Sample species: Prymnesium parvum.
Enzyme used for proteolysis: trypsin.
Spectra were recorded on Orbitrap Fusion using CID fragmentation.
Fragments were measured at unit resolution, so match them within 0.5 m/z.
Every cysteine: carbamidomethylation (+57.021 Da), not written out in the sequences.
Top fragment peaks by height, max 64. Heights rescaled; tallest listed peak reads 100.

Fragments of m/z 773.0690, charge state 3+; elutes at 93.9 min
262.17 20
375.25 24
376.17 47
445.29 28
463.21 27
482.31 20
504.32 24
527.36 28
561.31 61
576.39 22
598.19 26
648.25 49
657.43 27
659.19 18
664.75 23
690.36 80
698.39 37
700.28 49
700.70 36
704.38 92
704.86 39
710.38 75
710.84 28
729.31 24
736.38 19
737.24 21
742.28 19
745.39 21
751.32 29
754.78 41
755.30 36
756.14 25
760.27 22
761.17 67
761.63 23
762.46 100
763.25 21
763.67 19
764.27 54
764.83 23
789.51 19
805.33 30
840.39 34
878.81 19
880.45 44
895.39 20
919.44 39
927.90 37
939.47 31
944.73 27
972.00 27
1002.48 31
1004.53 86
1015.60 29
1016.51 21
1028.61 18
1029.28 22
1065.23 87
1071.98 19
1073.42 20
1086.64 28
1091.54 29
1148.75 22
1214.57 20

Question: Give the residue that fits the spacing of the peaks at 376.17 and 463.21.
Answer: That is a gap of 87.04, so it matches serine (S) (residue mass 87.03).

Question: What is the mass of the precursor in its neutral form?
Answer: 2316.185 Da; that is (m/z − 1.00728) times 3.

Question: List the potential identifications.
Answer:
1) LSPLATM[Oxidation]TLAAQVNTVNLSDNK, very strong, 99%

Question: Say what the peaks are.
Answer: 376.17 = y3 | 445.29 = y4-H2O | 463.21 = y4 | 482.31 = b5 | 576.39 = y5 | 657.43 = b13²⁺ | 690.36 = y6 | 764.83 = b15²⁺ | 789.51 = y7 | 927.90 = b18²⁺ | 944.73 = b9 | 972.00 = b19²⁺ | 1004.53 = y9 | 1015.60 = b10 | 1016.51 = b10 13C | 1029.28 = b20²⁺ | 1086.64 = b11 | 1214.57 = b12

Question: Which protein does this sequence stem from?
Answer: Uncharacterized protein (AB1Y20_001295, A0AB34K7E0), residues 332 to 353.

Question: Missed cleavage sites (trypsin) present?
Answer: Zero.